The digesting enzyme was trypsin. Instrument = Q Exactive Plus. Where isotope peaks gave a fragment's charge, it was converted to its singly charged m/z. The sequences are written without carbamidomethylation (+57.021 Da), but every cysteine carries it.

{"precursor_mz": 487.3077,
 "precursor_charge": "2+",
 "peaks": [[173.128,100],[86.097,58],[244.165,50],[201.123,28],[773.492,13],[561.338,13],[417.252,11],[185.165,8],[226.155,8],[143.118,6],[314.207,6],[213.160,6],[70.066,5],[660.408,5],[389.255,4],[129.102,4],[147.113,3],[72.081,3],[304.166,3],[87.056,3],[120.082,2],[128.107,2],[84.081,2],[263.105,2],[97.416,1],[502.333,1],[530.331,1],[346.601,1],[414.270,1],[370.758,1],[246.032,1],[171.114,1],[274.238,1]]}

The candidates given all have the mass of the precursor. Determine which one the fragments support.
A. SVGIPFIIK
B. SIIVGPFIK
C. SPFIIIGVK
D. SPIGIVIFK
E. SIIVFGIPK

Option E: SIIVFGIPK.

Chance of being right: 0.99
Fragment annotation:
| m/z | ion |
|---|---|
| 70.066 | imm(P) |
| 72.081 | imm(V) |
| 84.081 | imm(K-NH3) |
| 86.097 | imm(L/I) |
| 120.082 | imm(F) |
| 129.102 | y1-H2O |
| 143.118 | int(GI-CO) |
| 147.113 | y1 |
| 171.114 | int(GI) |
| 173.128 | a2 |
| 185.165 | int(IV-CO) |
| 201.123 | b2 |
| 213.160 | int(IV) |
| 226.155 | y2-H2O |
| 244.165 | y2 |
| 304.166 | int(VFG) |
| 314.207 | b3 |
| 414.270 | y4 |
| 417.252 | int(IVFG) |
| 561.338 | y5 |
| 660.408 | y6 |
| 773.492 | y7 |